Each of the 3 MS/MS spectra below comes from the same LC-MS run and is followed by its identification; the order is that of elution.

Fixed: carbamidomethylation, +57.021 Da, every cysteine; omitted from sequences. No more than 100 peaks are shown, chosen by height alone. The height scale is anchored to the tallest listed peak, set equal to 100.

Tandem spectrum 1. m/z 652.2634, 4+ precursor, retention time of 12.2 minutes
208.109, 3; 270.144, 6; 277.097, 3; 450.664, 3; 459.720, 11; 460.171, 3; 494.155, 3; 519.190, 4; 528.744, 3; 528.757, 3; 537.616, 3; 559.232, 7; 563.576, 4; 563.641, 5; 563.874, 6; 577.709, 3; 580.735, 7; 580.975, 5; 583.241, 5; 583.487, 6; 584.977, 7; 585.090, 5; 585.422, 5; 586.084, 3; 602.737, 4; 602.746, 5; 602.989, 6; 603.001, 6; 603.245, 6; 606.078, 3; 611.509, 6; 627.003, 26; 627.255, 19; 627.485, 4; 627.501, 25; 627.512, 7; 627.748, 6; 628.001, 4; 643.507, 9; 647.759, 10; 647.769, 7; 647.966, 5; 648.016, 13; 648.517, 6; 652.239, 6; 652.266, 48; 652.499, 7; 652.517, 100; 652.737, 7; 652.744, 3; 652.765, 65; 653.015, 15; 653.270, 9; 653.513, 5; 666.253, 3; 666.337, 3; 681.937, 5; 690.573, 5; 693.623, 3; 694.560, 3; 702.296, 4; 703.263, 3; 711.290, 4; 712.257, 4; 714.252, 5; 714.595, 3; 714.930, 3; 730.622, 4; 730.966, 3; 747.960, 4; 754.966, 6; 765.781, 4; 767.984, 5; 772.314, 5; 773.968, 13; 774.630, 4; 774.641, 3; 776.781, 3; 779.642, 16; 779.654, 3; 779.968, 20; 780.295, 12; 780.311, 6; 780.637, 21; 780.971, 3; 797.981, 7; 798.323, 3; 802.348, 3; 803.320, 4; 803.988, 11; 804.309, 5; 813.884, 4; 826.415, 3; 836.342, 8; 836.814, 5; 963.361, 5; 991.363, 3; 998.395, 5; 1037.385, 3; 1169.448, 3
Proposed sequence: TPAPVAEHDHEHDHDHDHDHEE
Probability correct: 99%
Also possible: none
Mods: none | Precursor error: +0.2 ppm | Organism: Candidatus Lokiarchaeum | Measured neutral mass: 2605.024 Da
Assignments:
  270.144 b3
  450.664 y7-H2O²⁺
  459.720 b9²⁺
  563.576 b15³⁺
  584.977 y19⁴⁺
  602.737 y20⁴⁺
  602.989 y20⁴⁺ isotope
  603.245 y20⁴⁺ 2nd isotope
  627.003 y21⁴⁺
  627.255 y21⁴⁺ isotope
  627.501 y21⁴⁺ 2nd isotope
  627.748 y21⁴⁺ 3rd isotope
  647.759 prec-H2O⁴⁺
  648.016 prec-NH3⁴⁺
  652.266 prec⁴⁺
  652.517 prec⁴⁺ isotope
  652.765 prec⁴⁺ 2nd isotope
  653.015 prec⁴⁺ 3rd isotope
  666.253 y5
  666.337 b7
  690.573 y16³⁺
  714.252 y17³⁺
  779.642 y19³⁺
  803.320 y20³⁺

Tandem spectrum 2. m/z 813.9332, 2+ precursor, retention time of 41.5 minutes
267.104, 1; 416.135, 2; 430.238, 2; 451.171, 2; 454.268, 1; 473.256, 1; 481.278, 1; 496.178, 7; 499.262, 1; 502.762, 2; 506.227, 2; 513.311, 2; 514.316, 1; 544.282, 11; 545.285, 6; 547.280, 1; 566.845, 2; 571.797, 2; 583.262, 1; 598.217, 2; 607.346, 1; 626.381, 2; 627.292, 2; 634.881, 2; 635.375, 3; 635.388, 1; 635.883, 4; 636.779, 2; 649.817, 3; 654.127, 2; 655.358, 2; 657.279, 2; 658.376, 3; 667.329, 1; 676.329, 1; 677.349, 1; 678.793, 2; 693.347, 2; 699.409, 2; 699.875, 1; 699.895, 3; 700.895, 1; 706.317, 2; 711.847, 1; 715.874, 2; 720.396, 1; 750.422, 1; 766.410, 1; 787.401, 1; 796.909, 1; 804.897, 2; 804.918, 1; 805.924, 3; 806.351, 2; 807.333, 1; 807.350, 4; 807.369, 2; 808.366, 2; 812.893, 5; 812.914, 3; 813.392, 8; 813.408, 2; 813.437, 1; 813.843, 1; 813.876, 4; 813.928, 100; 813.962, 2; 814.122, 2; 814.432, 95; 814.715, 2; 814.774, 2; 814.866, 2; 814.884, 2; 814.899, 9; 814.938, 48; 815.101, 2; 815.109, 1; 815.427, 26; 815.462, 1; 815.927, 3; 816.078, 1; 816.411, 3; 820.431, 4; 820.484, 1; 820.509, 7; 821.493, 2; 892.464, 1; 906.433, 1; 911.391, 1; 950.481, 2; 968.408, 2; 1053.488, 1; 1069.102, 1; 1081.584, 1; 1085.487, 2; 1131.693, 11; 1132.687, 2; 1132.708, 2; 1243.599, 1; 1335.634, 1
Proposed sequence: NDEHPITPPIPQIR
Probability correct: 90%
Also possible: none
Mods: none | Precursor error: -0.4 ppm | Organism: Candidatus Lokiarchaeum | Measured neutral mass: 1625.852 Da
Assignments:
  496.178 b4
  513.311 y4
  514.316 y4 isotope
  634.881 y11²⁺
  635.388 y11²⁺ isotope
  699.409 y12²⁺
  706.317 b6
  804.918 prec-H2O²⁺
  807.369 b7
  808.366 b7 isotope
  820.509 y7
  1131.693 y10
  1132.687 y10 isotope

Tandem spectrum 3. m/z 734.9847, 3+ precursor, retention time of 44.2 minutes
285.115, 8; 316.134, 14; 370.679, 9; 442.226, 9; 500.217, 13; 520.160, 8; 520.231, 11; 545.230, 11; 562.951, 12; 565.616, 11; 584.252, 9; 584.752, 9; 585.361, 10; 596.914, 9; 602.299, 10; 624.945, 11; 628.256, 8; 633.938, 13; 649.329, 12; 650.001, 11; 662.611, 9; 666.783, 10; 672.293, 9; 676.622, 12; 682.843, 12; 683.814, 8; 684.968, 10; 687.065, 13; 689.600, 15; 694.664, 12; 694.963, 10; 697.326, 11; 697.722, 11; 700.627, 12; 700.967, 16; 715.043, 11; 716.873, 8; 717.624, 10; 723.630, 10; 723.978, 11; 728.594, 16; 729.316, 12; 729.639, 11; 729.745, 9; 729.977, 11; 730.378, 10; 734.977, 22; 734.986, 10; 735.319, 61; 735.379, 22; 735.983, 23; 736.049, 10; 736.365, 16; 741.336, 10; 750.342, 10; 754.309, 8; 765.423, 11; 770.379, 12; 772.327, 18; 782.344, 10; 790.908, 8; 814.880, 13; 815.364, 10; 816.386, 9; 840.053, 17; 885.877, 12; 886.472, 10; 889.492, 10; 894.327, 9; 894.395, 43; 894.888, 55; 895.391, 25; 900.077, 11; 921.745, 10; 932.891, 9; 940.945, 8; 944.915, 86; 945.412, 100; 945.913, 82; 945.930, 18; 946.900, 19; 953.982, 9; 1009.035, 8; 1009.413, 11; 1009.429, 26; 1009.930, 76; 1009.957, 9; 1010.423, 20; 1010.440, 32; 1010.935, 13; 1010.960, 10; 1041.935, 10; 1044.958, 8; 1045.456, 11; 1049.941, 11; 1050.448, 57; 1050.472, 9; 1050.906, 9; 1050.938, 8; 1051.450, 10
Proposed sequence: NAETCEEQIREAMESYSR
Probability correct: 90%
Also possible: none
Mods: only the fixed ones | Precursor error: +0.2 ppm | Organism: Candidatus Lokiarchaeum | Measured neutral mass: 2201.932 Da
Assignments:
  672.293 b11-NH3²⁺
  729.316 prec-NH3³⁺
  734.986 prec³⁺
  741.336 y12-NH3²⁺
  754.309 y6-H2O
  772.327 y6
  885.877 y14-NH3²⁺
  894.395 y14²⁺
  894.888 y14²⁺ isotope
  895.391 y14²⁺ 2nd isotope
  944.915 y15²⁺
  945.412 y15²⁺ isotope
  945.913 y15²⁺ 2nd isotope
  1009.429 y16²⁺
  1044.958 y17²⁺
  1045.456 y17²⁺ isotope

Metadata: The specimen is from Candidatus Lokiarchaeum ossiferum. The study asks which proteins interact with the archaeal actin homologue (Lokiactin) in the Asgard archaeon Candidatus Lokiarchaeum ossiferum, as part of work on actin-dependent protrusion dynamics and crawling motility. Formaldehyde-crosslinked enrichment cultures were lysed, and Lokiactin complexes were immunoprecipitated with an anti-Lokiactin antibody, with IgG beads as the negative control, in replicate pull-downs. Sample conditions: material: formaldehyde-crosslinked cell lysate; treatment: anti-Lokiactin antibody pull-down; extract: immunoprecipitation, on-bead digest. The proteins had been digested by trypsin. Spectra were acquired on timsTOF HT.